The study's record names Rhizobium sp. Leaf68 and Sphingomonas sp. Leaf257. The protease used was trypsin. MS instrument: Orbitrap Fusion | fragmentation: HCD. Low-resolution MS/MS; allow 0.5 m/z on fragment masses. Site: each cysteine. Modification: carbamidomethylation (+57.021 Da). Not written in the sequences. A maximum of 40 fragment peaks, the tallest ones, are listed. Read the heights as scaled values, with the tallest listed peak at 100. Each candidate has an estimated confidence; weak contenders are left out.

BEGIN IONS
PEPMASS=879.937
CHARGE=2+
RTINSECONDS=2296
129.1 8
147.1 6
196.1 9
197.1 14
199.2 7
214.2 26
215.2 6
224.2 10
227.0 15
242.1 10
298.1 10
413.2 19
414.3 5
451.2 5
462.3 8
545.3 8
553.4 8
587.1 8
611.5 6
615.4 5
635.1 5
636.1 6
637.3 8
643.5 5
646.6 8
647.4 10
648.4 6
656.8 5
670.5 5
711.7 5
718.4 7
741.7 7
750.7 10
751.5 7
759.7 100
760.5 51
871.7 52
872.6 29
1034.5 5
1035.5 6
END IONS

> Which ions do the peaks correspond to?
147.1 -> y1 +K, 462.3 -> y3 +WE, 647.4 -> y5 +GK, 718.4 -> y6 +A, 1034.5 -> y9 +STQ, 553.4 -> y10++ +A, 646.6 -> y12++ +AD, 759.7 -> y14++ +PE, 242.1 -> b2 +QL, 129.1 -> y1-H2O, 224.2 -> b2-H2O, 451.2 -> b4-NH3, 637.3 -> b6-NH3, 214.2 -> a2

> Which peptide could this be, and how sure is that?
QLPEADASTQAGKWEK, probability 99%

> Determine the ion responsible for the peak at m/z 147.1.
m/z 147.1 represents y1, namely the last residue (K), charge 1+.

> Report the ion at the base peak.
That peak, m/z 759.7, is y14++: the last 14 residues (PEADASTQAGKWEK), charge 2+.

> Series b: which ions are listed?
b2.

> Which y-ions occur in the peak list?
y1, y3, y5, y6, y9, y10, y12 and y14.